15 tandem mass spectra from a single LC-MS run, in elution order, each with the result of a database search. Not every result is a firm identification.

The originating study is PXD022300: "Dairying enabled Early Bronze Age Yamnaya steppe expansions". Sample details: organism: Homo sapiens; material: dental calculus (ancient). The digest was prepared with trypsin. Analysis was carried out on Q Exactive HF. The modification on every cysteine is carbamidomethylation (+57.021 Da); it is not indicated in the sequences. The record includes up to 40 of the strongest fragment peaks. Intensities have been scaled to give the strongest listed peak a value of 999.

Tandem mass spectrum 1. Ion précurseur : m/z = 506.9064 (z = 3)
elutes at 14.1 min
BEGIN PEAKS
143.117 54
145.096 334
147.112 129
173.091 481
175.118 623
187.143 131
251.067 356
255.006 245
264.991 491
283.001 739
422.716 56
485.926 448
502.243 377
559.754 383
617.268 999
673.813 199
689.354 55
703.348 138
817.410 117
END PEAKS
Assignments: {"147.112": "y1 +K", "145.096": "y3^2+ +AA", "689.354": "y6 +N(+0.98)RE", "817.410": "y7 +Q", "502.243": "y9^2+ +AD", "559.754": "y10^2+ +D", "617.268": "y11^2+ +D", "673.813": "y12^2+ +L", "173.091": "b2 +AT"}
Assignment: ATLDDADQN(+0.98)REAAK
Reliability: 0.80
Alternatives: ATLDDADQ(+0.98)NREAAK (prob. 0.10)

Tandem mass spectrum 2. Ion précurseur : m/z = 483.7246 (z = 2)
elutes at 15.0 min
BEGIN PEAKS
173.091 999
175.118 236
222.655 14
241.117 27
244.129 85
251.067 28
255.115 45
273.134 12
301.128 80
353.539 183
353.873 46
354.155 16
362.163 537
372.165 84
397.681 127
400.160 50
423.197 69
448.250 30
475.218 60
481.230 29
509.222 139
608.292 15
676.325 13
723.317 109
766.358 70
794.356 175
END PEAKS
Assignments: {"173.091": "y2 +PG", "244.129": "y3 +A", "301.128": "b2 +HY", "372.165": "b3 +A", "509.222": "b4 +H", "255.115": "b4^2+", "608.292": "b5 +V", "723.317": "b6 +D", "362.163": "b6^2+", "794.356": "b7 +A", "397.681": "b7^2+", "354.155": "b3-18", "273.134": "a2", "481.230": "a4", "766.358": "a7", "423.197": "internal-AHVD"}
Assignment: HYAHVDAPG
Reliability: 0.99

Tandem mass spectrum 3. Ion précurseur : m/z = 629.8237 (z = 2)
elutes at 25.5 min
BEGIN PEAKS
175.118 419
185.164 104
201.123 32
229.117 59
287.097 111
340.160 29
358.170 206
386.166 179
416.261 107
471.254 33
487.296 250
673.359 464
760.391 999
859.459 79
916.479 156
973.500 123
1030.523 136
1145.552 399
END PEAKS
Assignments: {"175.118": "y1 +R", "416.261": "y4 +GAL", "487.296": "y5 +A", "673.359": "y7 +GQ(+0.98)", "760.391": "y8 +S", "859.459": "y9 +V", "916.479": "y10 +G", "973.500": "y11 +G", "1030.523": "y12 +G", "1145.552": "y13 +N(+0.98)", "229.117": "b2 +IN(+0.98)", "201.123": "a2", "287.097": "internal-N(+0.98)GGG"}
Assignment: IN(+0.98)GGGVSGQ(+0.98)AGALR
Reliability: 0.99

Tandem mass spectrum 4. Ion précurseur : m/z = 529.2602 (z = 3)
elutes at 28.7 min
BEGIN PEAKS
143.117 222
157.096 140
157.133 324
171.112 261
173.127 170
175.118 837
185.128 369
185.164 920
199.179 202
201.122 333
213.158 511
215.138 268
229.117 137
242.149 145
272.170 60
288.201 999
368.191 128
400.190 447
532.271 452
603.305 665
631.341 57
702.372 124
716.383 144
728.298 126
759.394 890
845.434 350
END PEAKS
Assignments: {"175.118": "y1 +R", "288.201": "y2 +L", "532.271": "y4 +ED", "603.305": "y5 +A", "702.372": "y6 +V", "759.394": "y7 +G", "728.298": "b7", "143.117": "internal-VA-28", "157.096": "internal-GV", "171.112": "internal-VA", "201.122": "internal-DL-28", "229.117": "internal-DL"}
Assignment: VN(+0.98)HATM(+15.99)GVGVAEDLR
Reliability: 0.90

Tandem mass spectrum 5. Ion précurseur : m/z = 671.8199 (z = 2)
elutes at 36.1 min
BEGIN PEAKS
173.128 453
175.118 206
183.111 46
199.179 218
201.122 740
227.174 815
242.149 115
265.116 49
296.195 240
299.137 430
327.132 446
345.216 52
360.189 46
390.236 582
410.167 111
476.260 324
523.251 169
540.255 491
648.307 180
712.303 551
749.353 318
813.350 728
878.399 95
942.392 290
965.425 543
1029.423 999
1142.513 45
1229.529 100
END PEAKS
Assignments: {"175.118": "y1 +R", "540.255": "y4 +AM(+15.99)F", "712.303": "y6 +GN(+0.98)", "813.350": "y7 +T", "942.392": "y8 +E", "1029.423": "y9 +S", "1142.513": "y10 +I", "1229.529": "y11 +S", "201.122": "b2 +IS", "476.260": "y4-64", "648.307": "y6-64", "749.353": "y7-64", "878.399": "y8-64", "965.425": "y9-64", "183.111": "b2-18", "296.195": "b3-18", "173.128": "a2"}
Assignment: ISISETGN(+0.98)AM(+15.99)FR
Reliability: 0.98

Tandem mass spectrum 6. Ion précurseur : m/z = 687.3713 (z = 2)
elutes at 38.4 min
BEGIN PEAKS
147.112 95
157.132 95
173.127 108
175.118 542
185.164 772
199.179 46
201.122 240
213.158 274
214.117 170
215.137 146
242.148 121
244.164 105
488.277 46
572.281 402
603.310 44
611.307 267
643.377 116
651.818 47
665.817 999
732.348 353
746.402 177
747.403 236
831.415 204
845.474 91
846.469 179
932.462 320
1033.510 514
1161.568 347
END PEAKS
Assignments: {"175.118": "y1 +R", "488.277": "y4 +Q(+0.98)LA", "603.310": "y5 +D", "732.348": "y6 +E", "831.415": "y7 +V", "932.462": "y8 +T", "1033.510": "y9 +T", "1161.568": "y10 +Q", "213.158": "b2 +LV", "572.281": "y10-18^2+", "185.164": "a2", "173.127": "internal-TV-28", "201.122": "internal-TV"}
Assignment: LVQTTVEDQ(+0.98)LAR
Reliability: 0.95

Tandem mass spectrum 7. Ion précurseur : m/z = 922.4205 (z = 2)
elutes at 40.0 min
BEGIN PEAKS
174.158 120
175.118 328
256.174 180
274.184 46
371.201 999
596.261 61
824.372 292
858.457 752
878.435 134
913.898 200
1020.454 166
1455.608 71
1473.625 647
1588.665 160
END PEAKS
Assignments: {"175.118": "y1 +R", "596.261": "y4 +EYE", "824.372": "y6 +VE", "1473.625": "y11", "1588.665": "y12 +N(+0.98)", "256.174": "b2 +RV", "371.201": "b3 +N(+0.98)", "1020.454": "b8", "1455.608": "y11-18", "913.898": "parent-17^2+"}
Assignment: RVN(+0.98)EEIYDVEEYER
Reliability: 0.90

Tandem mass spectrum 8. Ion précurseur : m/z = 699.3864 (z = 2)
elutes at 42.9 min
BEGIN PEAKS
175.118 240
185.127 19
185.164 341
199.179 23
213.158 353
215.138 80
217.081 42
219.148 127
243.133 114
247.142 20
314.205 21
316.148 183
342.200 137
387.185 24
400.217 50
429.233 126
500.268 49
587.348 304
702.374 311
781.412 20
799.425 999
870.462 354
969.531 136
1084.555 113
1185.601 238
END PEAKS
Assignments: {"175.118": "y1 +R", "587.348": "y5", "702.374": "y6 +D", "799.425": "y7 +P", "400.217": "y7^2+", "870.462": "y8 +A", "969.531": "y9 +V", "1084.555": "y10 +N(+0.98)", "1185.601": "y11 +T", "213.158": "b2 +VL", "314.205": "b3 +T", "429.233": "b4 +N(+0.98)", "781.412": "y7-18", "185.164": "a2", "215.138": "internal-LT", "217.081": "internal-TN(+0.98)", "243.133": "internal-EI", "316.148": "internal-TN(+0.98)V", "342.200": "internal-EIV", "387.185": "internal-TN(+0.98)VA"}
Assignment: VLTN(+0.98)VAPDAEIVR
Reliability: 0.99

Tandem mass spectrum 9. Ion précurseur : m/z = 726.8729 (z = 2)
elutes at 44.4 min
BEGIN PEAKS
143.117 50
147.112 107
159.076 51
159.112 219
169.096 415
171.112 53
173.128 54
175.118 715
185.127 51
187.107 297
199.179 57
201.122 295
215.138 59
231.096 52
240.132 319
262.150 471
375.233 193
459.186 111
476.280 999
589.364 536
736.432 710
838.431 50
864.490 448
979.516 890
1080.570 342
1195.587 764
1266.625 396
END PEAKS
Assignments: {"175.118": "y1 +R", "262.150": "y2 +S", "375.233": "y3 +I", "476.280": "y4 +T", "589.364": "y5 +I", "736.432": "y6 +F", "864.490": "y7 +Q", "979.516": "y8 +N(+0.98)", "1080.570": "y9 +T", "1195.587": "y10 +N(+0.98)", "1266.625": "y11 +A", "187.107": "b2 +VS", "169.096": "b2-18", "240.132": "b3-18", "159.112": "a2", "159.076": "internal-SA", "173.128": "internal-IS-28", "201.122": "internal-IS", "215.138": "internal-IT"}
Assignment: VSAN(+0.98)TN(+0.98)QFITISR
Reliability: 0.98

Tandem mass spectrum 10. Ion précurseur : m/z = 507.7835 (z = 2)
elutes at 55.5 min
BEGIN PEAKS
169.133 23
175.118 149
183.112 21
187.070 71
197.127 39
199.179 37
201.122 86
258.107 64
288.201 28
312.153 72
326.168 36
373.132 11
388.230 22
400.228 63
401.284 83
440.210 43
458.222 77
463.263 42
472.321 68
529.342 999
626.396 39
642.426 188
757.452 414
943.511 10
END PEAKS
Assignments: {"175.118": "y1 +R", "288.201": "y2 +L", "401.284": "y3 +L", "472.321": "y4 +A", "529.342": "y5 +G", "642.426": "y6 +I", "757.452": "y7 +N(+0.98)", "943.511": "y9 +GE", "258.107": "b3 +AGE", "373.132": "b4 +N(+0.98)", "187.070": "internal-GE"}
Assignment: AGEN(+0.98)IGALLR
Reliability: 0.99

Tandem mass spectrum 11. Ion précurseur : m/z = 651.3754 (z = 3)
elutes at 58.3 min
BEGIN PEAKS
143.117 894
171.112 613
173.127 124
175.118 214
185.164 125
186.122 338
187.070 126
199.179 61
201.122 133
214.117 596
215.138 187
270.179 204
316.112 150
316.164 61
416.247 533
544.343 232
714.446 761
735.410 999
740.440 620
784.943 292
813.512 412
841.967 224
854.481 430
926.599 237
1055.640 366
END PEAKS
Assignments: {"175.118": "y1 +R", "714.446": "y6", "813.512": "y7 +V", "926.599": "y8 +L", "1055.640": "y9 +E", "187.070": "b2 +GE"}
Assignment: GELNGKPISELVLLDVVR as its M+1 isotope
Reliability: 0.50
Alternatives: something unlisted (prob. 0.50)

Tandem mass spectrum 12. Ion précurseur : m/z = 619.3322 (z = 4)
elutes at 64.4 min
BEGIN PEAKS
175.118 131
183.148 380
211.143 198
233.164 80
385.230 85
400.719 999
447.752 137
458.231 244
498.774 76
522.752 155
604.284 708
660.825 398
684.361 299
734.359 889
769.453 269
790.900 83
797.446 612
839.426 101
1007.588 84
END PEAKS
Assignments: {"175.118": "y1 +R", "400.719": "y7^2+", "458.231": "y8^2+ +D", "522.752": "y9^2+ +E", "604.284": "y10^2+ +Y", "660.825": "y11^2+ +L", "734.359": "y12^2+ +F", "790.900": "y13^2+ +I", "839.426": "y14^2+ +P", "684.361": "b6", "797.446": "b7 +I", "447.752": "b8^2+ +P", "1007.588": "b9 +I", "769.453": "a7", "183.148": "internal-IP-28", "211.143": "internal-IP"}
Assignment: IN(+0.98)RELGIPIFLYEDAATRPER
Reliability: 0.90

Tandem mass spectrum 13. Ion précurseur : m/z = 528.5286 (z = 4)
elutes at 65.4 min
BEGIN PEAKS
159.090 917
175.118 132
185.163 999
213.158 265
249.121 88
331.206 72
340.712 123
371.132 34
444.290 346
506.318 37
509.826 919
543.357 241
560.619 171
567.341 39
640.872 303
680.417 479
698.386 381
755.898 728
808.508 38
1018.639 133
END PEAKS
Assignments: {"175.118": "y1 +R", "331.206": "y3 +VG", "444.290": "y4 +I", "543.357": "y5 +V", "680.417": "y6 +H", "340.712": "y6^2+", "808.508": "y7 +K", "1018.639": "y9 +PL", "509.826": "y9^2+", "567.341": "y10^2+ +D", "640.872": "y11^2+ +F", "698.386": "y12^2+ +D", "755.898": "y13^2+ +N(+0.98)", "213.158": "b2 +IV", "185.163": "a2", "159.090": "Imm-W"}
Assignment: IVN(+0.98)SWN(+0.98)DFDPLKHVIVGR
Reliability: 0.90

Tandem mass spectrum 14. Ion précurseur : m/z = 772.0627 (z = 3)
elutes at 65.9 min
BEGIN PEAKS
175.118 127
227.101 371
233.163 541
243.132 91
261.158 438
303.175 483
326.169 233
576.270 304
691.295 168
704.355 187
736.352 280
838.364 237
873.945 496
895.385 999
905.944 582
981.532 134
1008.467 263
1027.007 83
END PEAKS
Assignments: {"175.118": "y1 +R", "736.352": "y13^2+", "905.944": "y16^2+ +PLE", "1027.007": "y18^2+ +IE", "261.158": "b2 +FI", "233.163": "a2"}
Assignment: FIIEPLEP(+15.99)GFGYTLGNSMRR as its M+1 isotope
Reliability: 0.55
Alternatives: something unlisted (prob. 0.45)

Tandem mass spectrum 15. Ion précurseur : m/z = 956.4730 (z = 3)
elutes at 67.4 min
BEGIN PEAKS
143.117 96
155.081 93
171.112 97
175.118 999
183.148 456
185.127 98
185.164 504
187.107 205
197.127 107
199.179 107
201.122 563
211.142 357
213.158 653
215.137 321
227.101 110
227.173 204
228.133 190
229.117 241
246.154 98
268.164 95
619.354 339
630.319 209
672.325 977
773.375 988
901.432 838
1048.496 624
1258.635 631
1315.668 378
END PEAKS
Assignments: {"175.118": "y1 +R", "246.154": "y2 +A", "672.325": "y6", "773.375": "y7 +T", "901.432": "y8 +Q", "1048.496": "y9 +F", "1258.635": "y11 +PL", "1315.668": "y12 +G", "213.158": "b2 +VI", "185.164": "a2", "143.117": "internal-LG-28", "155.081": "internal-GP", "171.112": "internal-LG", "183.148": "internal-PL-28", "185.127": "internal-IA", "201.122": "internal-DL-28", "211.142": "internal-PL", "227.101": "internal-PE", "229.117": "internal-DL", "268.164": "internal-GPL"}
Assignment: VIATAYADLGM(+15.99)DVDVGPLFQTPEEAAR as its M+2 isotope
Reliability: 0.90